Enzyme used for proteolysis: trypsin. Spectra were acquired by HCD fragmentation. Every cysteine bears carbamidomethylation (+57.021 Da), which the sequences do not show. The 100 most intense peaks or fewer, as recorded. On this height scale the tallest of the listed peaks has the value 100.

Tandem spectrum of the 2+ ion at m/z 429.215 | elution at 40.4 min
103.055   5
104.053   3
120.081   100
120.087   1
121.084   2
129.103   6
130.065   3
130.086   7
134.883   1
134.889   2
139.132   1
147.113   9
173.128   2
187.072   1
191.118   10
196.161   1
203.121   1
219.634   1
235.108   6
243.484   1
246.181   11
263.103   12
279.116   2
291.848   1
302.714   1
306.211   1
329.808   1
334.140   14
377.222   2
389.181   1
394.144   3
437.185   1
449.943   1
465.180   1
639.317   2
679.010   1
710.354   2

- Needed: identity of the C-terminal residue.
  Lysine (K).

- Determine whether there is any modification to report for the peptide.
  No, none to report.

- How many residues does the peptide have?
  The peptide is 7 residues long.

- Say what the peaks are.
  120.081: imm. F; 334.140: b3; 263.103: DF internal; 246.181: y2; 191.118: a2; 147.113: y1; 130.086: y1-NH3; 129.103: y1-H2O; 235.108: DF-CO internal; 104.053: imm. M; 394.144: DFM internal; 639.317: y5; 279.116: FM internal; 377.222: y3; 710.354: y6; 121.084: imm. F+i; 187.072: AD internal; 465.180: ADFM internal

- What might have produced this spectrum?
  FADFMVK
Probability: 99%

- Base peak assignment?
  At m/z 120.081 the ion is imm. F, which denotes the immonium ion of phenylalanine.

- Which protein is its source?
  Glycine--tRNA ligase (Gars1, Q9CZD3), residues 188 to 194.